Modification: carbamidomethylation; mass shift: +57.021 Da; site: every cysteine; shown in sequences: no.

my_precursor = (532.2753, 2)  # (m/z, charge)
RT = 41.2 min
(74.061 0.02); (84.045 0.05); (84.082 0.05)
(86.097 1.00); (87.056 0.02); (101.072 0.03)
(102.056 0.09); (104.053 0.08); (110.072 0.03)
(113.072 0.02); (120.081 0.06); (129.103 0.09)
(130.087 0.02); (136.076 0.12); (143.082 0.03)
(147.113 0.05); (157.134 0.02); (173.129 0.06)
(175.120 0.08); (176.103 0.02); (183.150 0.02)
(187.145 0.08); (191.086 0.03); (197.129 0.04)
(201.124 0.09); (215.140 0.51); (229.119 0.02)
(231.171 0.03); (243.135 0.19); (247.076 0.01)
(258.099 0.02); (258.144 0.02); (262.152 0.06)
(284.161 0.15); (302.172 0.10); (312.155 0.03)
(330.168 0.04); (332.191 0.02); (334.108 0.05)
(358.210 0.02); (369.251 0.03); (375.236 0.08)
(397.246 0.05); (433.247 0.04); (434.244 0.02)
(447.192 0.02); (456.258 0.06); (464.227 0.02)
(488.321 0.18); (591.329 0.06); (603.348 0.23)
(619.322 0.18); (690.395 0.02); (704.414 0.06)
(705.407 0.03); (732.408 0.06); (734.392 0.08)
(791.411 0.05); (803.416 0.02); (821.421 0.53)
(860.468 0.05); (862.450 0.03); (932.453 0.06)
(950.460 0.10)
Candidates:
1. LESMDILSR (prob. 0.99)
Molecular formula: C44H78N12O16S | Precursor mass error: -1.8 ppm | Share of listed intensity explained: 67% | Bond coverage: 8 of 8 | Source protein: Amine oxidase domain-containing protein (FUG_LOCUS355956, A0A2H3FLX4) | Location: 435-443 | Taxon: Gibberella zeae | Precursor neutral mass: 1062.536 Da | Residues whose order the peaks leave open: none
Fragment annotation:
(74.061 0.02) <unknown>; (84.045 0.05) <immonium E-H2O>; (84.082 0.05) <unknown>
(86.097 1.00) <immonium L/I>; (87.056 0.02) <unknown>; (101.072 0.03) <unknown>
(102.056 0.09) <immonium E>; (104.053 0.08) <immonium M>; (110.072 0.03) <unknown>
(113.072 0.02) <unknown>; (120.081 0.06) <unknown>; (129.103 0.09) <unknown>
(130.087 0.02) <unknown>; (136.076 0.12) <unknown>; (143.082 0.03) <unknown>
(147.113 0.05) <unknown>; (157.134 0.02) <unknown>; (173.129 0.06) <int LS-CO>
(175.120 0.08) <y1+>; (176.103 0.02) <unknown>; (183.150 0.02) <unknown>
(187.145 0.08) <unknown>; (191.086 0.03) <unknown>; (197.129 0.04) <unknown>
(201.124 0.09) <int LS>; (215.140 0.51) <a2+>; (229.119 0.02) <int DI>
(231.171 0.03) <unknown>; (243.135 0.19) <b2+>; (247.076 0.01) <int MD>
(258.099 0.02) <unknown>; (258.144 0.02) <unknown>; (262.152 0.06) <y2+>
(284.161 0.15) <unknown>; (302.172 0.10) <unknown>; (312.155 0.03) <b3-H2O+>
(330.168 0.04) <b3+>; (332.191 0.02) <unknown>; (334.108 0.05) <int SMD>
(358.210 0.02) <y3-NH3+>; (369.251 0.03) <unknown>; (375.236 0.08) <y3+>
(397.246 0.05) <unknown>; (433.247 0.04) <unknown>; (434.244 0.02) <unknown>
(447.192 0.02) <int SMDI>; (456.258 0.06) <unknown>; (464.227 0.02) <unknown>
(488.321 0.18) <y4+>; (591.329 0.06) <unknown>; (603.348 0.23) <y5+>
(619.322 0.18) <unknown>; (690.395 0.02) <unknown>; (704.414 0.06) <unknown>
(705.407 0.03) <unknown>; (732.408 0.06) <unknown>; (734.392 0.08) <y6+>
(791.411 0.05) <unknown>; (803.416 0.02) <y7-H2O+>; (821.421 0.53) <y7+>
(860.468 0.05) <unknown>; (862.450 0.03) <unknown>; (932.453 0.06) <y8-H2O+>
(950.460 0.10) <y8+>

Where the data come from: In terms of species, the sample is from Fusarium graminearum. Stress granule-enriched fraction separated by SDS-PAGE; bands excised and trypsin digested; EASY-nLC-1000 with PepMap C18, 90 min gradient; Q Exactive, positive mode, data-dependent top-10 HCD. Conditions of this sample: extract: stress granule-enriched fraction. Peptides were generated by digestion with trypsin. Run on Q Exactive.